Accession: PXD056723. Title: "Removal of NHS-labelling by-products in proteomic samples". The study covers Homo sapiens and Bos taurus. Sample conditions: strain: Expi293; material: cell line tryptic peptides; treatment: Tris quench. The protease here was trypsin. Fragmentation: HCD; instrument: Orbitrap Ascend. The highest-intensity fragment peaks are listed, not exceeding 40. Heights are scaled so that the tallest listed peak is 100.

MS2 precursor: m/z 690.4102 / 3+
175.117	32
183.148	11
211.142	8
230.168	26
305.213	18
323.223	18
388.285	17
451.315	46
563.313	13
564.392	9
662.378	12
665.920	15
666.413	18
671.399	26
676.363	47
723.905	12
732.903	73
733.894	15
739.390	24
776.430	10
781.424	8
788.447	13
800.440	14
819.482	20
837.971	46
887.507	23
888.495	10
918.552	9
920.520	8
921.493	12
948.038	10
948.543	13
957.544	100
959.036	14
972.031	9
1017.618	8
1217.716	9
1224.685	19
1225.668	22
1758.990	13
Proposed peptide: [TMTpro]-ATFDISLVVPK[TMTpro]DR (0.90)
Error: -4.3 ppm; Explained intensity: 21%; Bond coverage: 5 of 12; Neutral mass: 2068.209 Da
Interpreted peaks: 175.12 y1, 739.39 b4, 819.48 y4, 305.21 cleaved tag, 665.92 y9 2+, 948.54 b12 2+ iso1, 788.45 y11-NH3 2+, 921.49 b6-H2O, 948.04 b12 2+, 918.55 y5, 1017.62 y6